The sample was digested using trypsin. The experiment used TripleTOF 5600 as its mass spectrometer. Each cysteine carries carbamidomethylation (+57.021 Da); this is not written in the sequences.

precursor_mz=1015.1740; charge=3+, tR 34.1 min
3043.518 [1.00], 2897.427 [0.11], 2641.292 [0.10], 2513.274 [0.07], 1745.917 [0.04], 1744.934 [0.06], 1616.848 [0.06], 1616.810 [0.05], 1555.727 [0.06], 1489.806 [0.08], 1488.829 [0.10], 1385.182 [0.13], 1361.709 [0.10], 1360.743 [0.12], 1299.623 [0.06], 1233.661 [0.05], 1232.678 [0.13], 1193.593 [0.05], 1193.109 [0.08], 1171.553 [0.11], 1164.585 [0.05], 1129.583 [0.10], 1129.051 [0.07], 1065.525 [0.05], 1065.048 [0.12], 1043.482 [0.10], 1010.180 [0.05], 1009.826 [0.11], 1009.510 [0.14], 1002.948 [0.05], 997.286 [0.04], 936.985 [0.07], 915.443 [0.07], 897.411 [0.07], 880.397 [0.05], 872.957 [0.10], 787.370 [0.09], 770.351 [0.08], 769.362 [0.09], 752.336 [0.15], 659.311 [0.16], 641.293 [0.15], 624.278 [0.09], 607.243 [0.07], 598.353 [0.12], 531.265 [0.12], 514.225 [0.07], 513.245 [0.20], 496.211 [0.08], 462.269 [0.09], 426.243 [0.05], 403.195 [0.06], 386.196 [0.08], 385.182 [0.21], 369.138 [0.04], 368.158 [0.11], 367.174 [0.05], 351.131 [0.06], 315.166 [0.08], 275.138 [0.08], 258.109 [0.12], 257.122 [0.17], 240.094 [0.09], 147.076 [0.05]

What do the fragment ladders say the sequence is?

The precursor appears at m/z 1015.1740 with charge 3+; its neutral mass is 3042.500 Da.

From a start of water plus a proton (19.018), the y ions read from the C-terminal end:
y1 147.076: +128.058 = Q
y2 275.138: +128.062 = Q
y3 403.195: +128.057 = Q
y5 659.311: +256.116 = a mass that would fit Q + Q
y6 787.370: +128.059 = Q
y7 915.443: +128.073 = Q
y8 1043.482: +128.039 = Q
y9 1171.553: +128.071 = Q
y10 1299.623: +128.070 = Q
y12 1555.727: +256.104 = a mass that would fit Q + Q
Interval from the last y ion to the full peptide (MH+): 1487.78 = a gap, not read here

Take a proton (1.007) as the start and read the b series from the N-terminus:
b ion 315.166: +314.159 = a mass that would fit K + W
b ion 386.196: +71.030 = A
b ion 598.353: +212.157 = a mass that would fit L/I + V
b ion 1232.678: +634.325 = a gap, not read here
b ion 1360.743: +128.065 = Q
b ion 1616.848: +256.105 = a mass that would fit Q + Q
b ion 2513.274: +896.426 = a gap, not read here

From b 1360.743, y 1555.727 and the neutral mass: 128.04 = Q
From b 1616.848, y 1555.727 and the neutral mass: 128.06 = Q
From b 1616.848, y 1299.623 and the neutral mass: 128.04 = Q
From b 2513.274, y 659.311 and the neutral mass: 128.07 = Q
From b 2513.274, y 403.195 and the neutral mass: 128.05 = Q

What the steps support is [gap 314.159]A[gap 212.157][gap 634.325]QQQQQQQQQQQQQQ; they leave the rest open.

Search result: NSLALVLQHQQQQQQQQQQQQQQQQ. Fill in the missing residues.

NSL weighs 314.159, for the gap of 314.159.
LV weighs 212.152, for the gap of 212.157.
LQHQQ weighs 634.319, for the gap of 634.325.
Calculated mass 3042.498 Da; observed 3042.500 Da.

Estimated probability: 99%
Fragment annotation: y1 at 147.076, y2-H2O at 257.122, y2-NH3 at 258.109, y2 at 275.138, b3 at 315.166, y3-H2O at 385.182, b4 at 386.196, y3 at 403.195, y4-H2O at 513.245, y4-NH3 at 514.225, b6 at 598.353, y5 at 659.311, y6-NH3 at 770.351, y6 at 787.370, b15^2+ at 872.957, y7 at 915.443, b16^2+ at 936.985, parent-NH3^3+ at 1009.510, y8 at 1043.482, b18^2+ at 1065.048, y9 at 1171.553, b20^2+ at 1193.109, b11 at 1232.678, y10 at 1299.623, b12 at 1360.743, b23^2+ at 1385.182, y12 at 1555.727, b14 at 1616.848, b15 at 1744.934, b21 at 2513.274, b22 at 2641.292, b24 at 2897.427, parent at 3043.518